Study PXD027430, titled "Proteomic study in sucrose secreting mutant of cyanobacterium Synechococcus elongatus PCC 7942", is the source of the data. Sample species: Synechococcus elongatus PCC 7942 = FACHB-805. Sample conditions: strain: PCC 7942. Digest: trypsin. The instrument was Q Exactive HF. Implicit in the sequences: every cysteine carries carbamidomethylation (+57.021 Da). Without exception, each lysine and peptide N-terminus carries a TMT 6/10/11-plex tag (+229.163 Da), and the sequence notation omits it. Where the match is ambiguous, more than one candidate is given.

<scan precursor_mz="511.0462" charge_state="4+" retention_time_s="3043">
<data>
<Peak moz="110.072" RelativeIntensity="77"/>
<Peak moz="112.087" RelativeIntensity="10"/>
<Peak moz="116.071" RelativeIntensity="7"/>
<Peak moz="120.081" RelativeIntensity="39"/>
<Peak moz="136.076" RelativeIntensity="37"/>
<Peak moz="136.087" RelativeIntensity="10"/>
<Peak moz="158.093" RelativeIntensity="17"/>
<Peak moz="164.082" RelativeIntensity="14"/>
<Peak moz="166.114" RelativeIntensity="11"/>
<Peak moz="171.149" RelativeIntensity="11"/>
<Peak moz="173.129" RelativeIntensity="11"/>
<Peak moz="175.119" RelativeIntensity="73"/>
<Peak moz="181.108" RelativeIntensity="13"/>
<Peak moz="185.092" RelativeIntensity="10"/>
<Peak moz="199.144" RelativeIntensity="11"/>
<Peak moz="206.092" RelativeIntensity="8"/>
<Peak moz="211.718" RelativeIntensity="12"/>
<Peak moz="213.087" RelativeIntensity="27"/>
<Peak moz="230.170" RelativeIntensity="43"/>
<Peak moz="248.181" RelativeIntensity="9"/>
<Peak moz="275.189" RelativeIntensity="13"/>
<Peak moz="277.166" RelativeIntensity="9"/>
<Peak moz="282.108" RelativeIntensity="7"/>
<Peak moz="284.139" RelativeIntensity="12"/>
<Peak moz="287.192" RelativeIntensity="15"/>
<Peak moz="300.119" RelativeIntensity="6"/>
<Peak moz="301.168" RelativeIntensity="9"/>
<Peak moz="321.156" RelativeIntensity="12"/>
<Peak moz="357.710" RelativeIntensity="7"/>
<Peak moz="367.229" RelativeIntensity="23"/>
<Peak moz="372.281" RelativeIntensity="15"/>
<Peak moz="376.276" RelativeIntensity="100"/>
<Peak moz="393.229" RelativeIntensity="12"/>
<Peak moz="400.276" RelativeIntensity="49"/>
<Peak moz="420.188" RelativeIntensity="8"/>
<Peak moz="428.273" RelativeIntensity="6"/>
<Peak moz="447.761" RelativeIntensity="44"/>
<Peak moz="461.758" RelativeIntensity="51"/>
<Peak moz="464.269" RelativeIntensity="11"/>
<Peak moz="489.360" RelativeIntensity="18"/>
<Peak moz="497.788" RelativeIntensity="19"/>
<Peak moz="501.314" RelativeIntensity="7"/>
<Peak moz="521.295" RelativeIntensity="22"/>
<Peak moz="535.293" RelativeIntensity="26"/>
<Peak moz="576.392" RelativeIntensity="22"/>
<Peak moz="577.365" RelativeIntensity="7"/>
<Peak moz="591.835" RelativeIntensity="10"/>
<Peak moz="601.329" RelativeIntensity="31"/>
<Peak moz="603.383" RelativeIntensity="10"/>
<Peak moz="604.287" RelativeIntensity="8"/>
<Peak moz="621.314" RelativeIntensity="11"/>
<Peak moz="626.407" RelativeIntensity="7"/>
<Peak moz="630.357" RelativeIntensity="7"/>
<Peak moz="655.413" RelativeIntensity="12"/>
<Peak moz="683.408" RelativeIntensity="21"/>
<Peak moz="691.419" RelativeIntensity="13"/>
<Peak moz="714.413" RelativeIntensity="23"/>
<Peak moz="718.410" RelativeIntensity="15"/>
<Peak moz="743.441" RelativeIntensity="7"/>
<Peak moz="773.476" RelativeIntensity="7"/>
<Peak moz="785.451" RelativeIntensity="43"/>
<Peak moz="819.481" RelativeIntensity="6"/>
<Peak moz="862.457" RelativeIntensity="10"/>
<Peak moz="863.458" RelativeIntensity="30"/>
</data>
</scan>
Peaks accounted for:
376.276 → y1 +K
489.360 → y2 +L
576.392 → y3 +S
691.419 → y4 +D
464.269 → b2 +AY
601.329 → b3 +H
301.168 → b3++
714.413 → b4 +I
357.710 → b4++
785.451 → b5 +A
393.229 → b5++
461.758 → b6++ +H
535.293 → b7++ +F
591.835 → b8++ +L
185.092 → internal-PD-CO
213.087 → internal-PD
282.108 → internal-PDS-H2O
300.119 → internal-PDS
110.072 → Imm-H
120.081 → Imm-F
136.076 → Imm-Y
230.170 → intact tag
Hits:
1. AYHIAHFLAPDSLK | high, 99%
Modifications: only the fixed ones
Calculated monoisotopic mass: 2040.1562 Da
Error: -0.3 ppm
Share of listed intensity explained: 50%
Backbone bonds with an ion: 11 of 13
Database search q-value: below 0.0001
Protein: DNA protection during starvation protein (dps, Q55024)
Organism: Synechococcus elongatus
Order not fixed by the main ion series: A1-Y2, A9-P10